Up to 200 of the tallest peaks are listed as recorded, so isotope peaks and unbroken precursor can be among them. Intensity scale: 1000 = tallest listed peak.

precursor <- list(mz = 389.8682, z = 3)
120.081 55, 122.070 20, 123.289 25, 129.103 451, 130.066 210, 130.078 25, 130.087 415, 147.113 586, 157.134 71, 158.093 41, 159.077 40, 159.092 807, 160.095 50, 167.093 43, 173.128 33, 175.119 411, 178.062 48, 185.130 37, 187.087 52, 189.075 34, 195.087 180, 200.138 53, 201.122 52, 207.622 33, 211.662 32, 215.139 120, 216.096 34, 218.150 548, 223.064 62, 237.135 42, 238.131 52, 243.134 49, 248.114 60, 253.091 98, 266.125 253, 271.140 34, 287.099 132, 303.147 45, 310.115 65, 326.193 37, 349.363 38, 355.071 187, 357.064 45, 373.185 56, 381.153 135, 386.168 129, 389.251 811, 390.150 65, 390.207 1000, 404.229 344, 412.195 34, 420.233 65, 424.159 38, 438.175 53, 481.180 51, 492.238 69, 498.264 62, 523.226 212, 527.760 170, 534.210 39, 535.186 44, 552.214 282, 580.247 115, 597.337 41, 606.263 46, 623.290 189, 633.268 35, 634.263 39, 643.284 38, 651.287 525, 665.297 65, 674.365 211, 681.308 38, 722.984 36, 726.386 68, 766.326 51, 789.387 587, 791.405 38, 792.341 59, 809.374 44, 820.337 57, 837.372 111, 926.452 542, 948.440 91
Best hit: IAGHDGNVWAK (prob. 0.99)
Mass error: -0.4 ppm
Backbone bonds with an ion: 9 of 10
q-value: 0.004
Measured neutral mass: 1166.583 Da
Residues whose order the peaks leave open: G6-N7
Explained peaks: y1 (147.113) | y2 (218.150) | y3 (404.229) | y6 (674.365) | y7 (789.387) | y8 (926.452) | y9++ (492.238) | y10++ (527.760) | b2 (185.130) | b7 (665.297) | y1-H2O (129.103) | y1-NH3 (130.087) | y2-H2O (200.138) | y2-NH3 (201.122) | a2 (157.134) | GH-CO internal (167.093) | GH internal (195.087) | HD internal (253.091) | AGH internal (266.125) | GNV internal (271.140) | DGN internal (287.099) | GHD internal (310.115) | AGHD internal (381.153) | DGNV internal (386.168) | HDGN internal (424.159) | immonium W (159.092) | immonium W isotope (160.095)

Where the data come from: The study covers Spodoptera frugiperda and Trichoplusia ni. Sample conditions: strain: High Five; material: cells; extract: tryptic peptides, high pH reversed-phase prefractionated; method: MaxQuant Andromeda peak list, HCD FTMS. The protein sample was treated with trypsin for digestion. The software merged each recognised isotope cluster into one peak at charge 1.